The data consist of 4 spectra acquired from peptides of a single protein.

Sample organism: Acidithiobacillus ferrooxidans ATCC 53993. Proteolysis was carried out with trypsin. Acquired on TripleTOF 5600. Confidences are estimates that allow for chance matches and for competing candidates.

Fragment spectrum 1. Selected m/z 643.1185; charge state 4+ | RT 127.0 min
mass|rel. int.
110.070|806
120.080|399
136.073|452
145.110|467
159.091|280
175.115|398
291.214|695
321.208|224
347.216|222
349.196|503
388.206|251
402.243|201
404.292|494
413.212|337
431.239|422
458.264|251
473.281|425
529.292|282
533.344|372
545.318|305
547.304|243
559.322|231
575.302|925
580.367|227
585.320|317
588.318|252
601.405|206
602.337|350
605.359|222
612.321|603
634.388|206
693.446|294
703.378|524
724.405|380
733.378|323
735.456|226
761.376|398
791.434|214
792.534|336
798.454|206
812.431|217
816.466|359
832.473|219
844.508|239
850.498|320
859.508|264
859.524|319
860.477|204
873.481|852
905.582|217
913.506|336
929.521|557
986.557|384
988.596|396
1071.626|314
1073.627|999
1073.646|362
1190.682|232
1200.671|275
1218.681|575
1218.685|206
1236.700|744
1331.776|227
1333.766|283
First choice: (itraq4)-LLSEK(itraq4)VDYPLHLGITEAGGLR
Match probability: 99%
Assigned peaks:
873.481 → y9
110.070 → immonium H
1236.700 → b8
703.378 → y7
145.110 → intact tag
136.073 → immonium Y
473.281 → y5
986.557 → y10
1073.646 → b7
816.466 → y8
602.337 → y6
1333.766 → b9
1218.685 → b8-H2O
798.454 → y8-H2O
402.243 → y4

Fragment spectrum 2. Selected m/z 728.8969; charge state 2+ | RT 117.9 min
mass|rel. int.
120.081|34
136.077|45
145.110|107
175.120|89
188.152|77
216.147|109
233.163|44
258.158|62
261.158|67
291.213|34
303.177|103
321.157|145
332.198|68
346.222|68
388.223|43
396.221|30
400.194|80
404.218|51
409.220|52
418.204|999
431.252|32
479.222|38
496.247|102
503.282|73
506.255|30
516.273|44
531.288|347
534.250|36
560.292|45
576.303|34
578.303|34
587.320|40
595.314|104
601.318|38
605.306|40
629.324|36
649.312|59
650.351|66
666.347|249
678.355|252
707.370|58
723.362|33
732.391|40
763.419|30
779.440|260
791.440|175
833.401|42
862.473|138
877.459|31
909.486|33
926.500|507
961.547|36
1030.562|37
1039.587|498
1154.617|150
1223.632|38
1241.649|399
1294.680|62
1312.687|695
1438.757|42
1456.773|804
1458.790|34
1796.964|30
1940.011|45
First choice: (itraq4)-ASDIFLAVSAYR
Match probability: 99%
Assigned peaks:
418.204 → b3
926.500 → y8
1039.587 → y9
1241.649 → y11
531.288 → b4
779.440 → y7
678.355 → b5
666.347 → y6
791.440 → b6
1154.617 → y10
321.157 → y2-NH3
862.473 → b7
216.147 → b1
145.110 → intact tag
595.314 → y5
303.177 → b2
496.247 → y4
175.120 → y1
400.194 → b3-H2O
188.152 → a1
332.198 → internal FLA
261.158 → internal IF
409.220 → y3
136.077 → immonium Y
233.163 → internal IF-CO
1223.632 → y11-H2O
479.222 → y4-NH3
1030.562 → b9-H2O
961.547 → b8
120.081 → immonium F
578.303 → y5-NH3
909.486 → y8-NH3

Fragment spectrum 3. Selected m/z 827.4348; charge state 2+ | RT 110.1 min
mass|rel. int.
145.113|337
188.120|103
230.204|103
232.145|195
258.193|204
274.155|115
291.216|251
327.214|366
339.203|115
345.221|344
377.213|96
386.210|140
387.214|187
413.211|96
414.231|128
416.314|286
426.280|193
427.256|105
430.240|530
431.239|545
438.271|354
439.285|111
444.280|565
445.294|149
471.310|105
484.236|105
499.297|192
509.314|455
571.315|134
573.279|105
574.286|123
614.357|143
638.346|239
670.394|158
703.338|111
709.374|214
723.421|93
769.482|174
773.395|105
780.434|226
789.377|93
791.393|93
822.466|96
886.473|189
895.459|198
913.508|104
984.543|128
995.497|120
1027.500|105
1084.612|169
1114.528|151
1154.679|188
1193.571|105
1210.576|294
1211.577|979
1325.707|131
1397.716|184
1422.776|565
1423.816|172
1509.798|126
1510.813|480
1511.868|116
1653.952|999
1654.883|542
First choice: (itraq4)-ISVPSMDAAEAFK(itraq4)
Match probability: 99%
Assigned peaks:
509.314 → y3
327.214 → b2-H2O
345.221 → b2
1210.576 → y10
291.216 → y1
780.434 → y6
258.193 → b1
895.459 → y7
426.280 → b3-H2O
1193.571 → y10-NH3

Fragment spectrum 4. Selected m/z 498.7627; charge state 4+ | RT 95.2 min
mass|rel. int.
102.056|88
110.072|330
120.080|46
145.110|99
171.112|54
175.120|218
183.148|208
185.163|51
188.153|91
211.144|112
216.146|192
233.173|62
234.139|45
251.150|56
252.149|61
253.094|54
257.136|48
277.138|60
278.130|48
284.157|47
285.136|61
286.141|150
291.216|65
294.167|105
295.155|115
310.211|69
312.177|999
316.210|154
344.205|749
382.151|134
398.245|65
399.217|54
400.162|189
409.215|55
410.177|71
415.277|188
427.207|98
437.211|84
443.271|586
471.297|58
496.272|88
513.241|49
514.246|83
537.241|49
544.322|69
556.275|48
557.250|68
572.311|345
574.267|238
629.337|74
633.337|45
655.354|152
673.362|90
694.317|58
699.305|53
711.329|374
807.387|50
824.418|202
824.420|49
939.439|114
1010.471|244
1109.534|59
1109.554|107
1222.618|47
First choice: (itraq4)-AQVETPLVADIHFDHR
Match probability: 99%
Assigned peaks:
312.177 → y2
344.205 → b2
443.271 → b3
711.329 → y5
572.311 → b4
110.072 → immonium H
1010.471 → y8
574.267 → y4
175.120 → y1
183.148 → internal PL-CO
824.418 → y6
216.146 → b1
400.162 → internal HFD
415.277 → a3
316.210 → a2
655.354 → b5-H2O
286.141 → internal VAD
295.155 → y2-NH3
939.439 → y7
211.144 → internal PL
1109.554 → y9
294.167 → y2-H2O
145.110 → intact tag
427.207 → y3
188.153 → a1
673.362 → b5
496.272 → internal PLVAD
102.056 → immonium E
437.211 → internal ADIH
410.177 → y3-NH3
310.211 → internal PLV
544.322 → a4
557.250 → y4-NH3
285.136 → internal HF
694.317 → y5-NH3
251.150 → internal IH
171.112 → internal VA
253.094 → internal DH
807.387 → y6-NH3
513.241 → internal DIHF
1222.618 → y10
120.080 → immonium F

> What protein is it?
4-hydroxy-3-methylbut-2-en-1-yl diphosphate synthase (flavodoxin) (ispG, B5EJF3).

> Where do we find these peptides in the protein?
ISVPSMDAAEAFK (61-73), AQVETPLVADIHFDHR (77-92), ASDIFLAVSAYR (182-193), LLSEKVDYPLHLGITEAGGLR (194-214).

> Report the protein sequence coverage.
In residues: 62 of 366, or 17%.